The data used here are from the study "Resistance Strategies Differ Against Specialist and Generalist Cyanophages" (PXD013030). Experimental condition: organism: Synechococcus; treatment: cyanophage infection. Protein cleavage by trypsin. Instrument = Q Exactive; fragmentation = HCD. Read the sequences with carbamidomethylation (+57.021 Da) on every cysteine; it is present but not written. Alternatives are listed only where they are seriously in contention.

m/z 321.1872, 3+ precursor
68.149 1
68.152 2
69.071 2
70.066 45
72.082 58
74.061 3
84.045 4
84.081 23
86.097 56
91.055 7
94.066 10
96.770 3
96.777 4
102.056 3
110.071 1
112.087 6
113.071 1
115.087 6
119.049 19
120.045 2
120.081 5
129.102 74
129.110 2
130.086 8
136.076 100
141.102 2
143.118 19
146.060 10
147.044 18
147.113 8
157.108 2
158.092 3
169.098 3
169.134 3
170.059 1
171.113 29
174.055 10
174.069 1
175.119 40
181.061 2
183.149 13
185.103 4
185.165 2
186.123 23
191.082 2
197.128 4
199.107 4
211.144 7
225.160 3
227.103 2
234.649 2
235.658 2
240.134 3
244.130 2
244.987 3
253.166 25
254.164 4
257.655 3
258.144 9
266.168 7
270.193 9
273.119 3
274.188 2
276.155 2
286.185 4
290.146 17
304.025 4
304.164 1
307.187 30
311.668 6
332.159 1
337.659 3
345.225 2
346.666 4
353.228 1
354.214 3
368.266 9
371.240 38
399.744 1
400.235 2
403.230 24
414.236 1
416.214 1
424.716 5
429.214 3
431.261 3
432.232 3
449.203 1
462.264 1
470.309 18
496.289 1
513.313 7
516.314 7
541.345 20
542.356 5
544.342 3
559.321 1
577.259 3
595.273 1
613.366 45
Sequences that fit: {"YGKPIIDR": "35%", "YGKPLLDR": "30%", "YGKPILDR": "30%"}
The sequence fits with Ile and with Leu.
Peaks accounted for, assuming the first: 70.066 is immonium P, 84.081 is immonium K-NH3, 86.097 is immonium L/I, 112.087 is immonium R-NH3, 136.076 is immonium Y, 157.108 is y1-H2O, 158.092 is y1-NH3, 175.119 is y1, 183.149 is int PI-CO, 186.123 is int GK, 211.144 is int PI, 273.119 is y2-NH3, 290.146 is y2, 307.187 is y5²⁺, 332.159 is b3-NH3, 399.744 is y7²⁺, 403.230 is y3, 429.214 is b4-NH3, 516.314 is y4, 559.321 is b5, 613.366 is y5